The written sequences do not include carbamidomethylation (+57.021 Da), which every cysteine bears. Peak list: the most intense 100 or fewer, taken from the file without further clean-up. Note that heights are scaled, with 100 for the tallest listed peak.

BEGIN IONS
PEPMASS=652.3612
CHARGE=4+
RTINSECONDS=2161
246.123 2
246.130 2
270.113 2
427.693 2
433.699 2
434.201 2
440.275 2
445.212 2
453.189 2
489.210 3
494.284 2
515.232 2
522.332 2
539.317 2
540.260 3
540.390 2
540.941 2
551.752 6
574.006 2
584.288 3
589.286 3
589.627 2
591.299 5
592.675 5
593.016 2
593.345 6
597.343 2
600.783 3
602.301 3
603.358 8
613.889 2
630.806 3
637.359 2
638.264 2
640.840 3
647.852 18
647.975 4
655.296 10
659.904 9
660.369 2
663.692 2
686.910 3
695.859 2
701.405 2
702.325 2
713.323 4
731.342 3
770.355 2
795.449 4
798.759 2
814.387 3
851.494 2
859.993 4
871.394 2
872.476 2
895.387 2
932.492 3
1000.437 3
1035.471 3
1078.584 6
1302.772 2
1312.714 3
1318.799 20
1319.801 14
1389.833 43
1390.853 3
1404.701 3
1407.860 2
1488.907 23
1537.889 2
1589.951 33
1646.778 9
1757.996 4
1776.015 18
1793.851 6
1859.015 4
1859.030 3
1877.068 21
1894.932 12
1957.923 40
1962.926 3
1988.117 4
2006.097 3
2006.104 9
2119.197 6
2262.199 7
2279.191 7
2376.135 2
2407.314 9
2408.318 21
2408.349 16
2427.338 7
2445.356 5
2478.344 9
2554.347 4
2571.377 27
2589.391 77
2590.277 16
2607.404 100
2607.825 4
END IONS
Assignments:
440.275,y_10 3+
494.284,y_3
539.317,y_8 2+
584.288,b_5-NH3
591.299,y_4-H2O
592.675,y_15 3+
600.783,b_11-NH3 2+
603.358,y_9 2+
647.852,precursor-H2O 4+
659.904,y_10 2+
686.910,y_11-NH3 2+
713.323,b_6-NH3
814.387,b_7-NH3
851.494,y_14-NH3 2+
859.993,y_14 2+
871.394,b_8-NH3
932.492,y_7-NH3
1000.437,b_9-NH3
1318.799,y_10
1319.801,y_10 isotope
1389.833,y_11
1488.907,y_12
1589.951,y_13
1757.996,y_15-H2O
1776.015,y_15
1859.030,y_16-H2O
1877.068,y_16
1988.117,y_17-H2O
2006.104,y_17
2119.197,y_18
2262.199,y_19-NH3
2279.191,y_19
2407.314,y_20
2408.318,b_21-NH3
2478.344,y_21
Top hit: QAKCLETGETVAIKKVLQDRRY 0.99
Modified residues: only the fixed ones
Molecular formula: C112H192N34O35S
Monoisotopic mass: 2605.4010 Da
Matched intensity: 42%
Cleavages seen: 15 of 21
Measured neutral mass: 2605.416 Da
Residues whose order the peaks leave open: K15-D19, R20-Y22

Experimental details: The biological material was derived from Arabidopsis thaliana. Peptides were generated by digestion with chymotrypsin.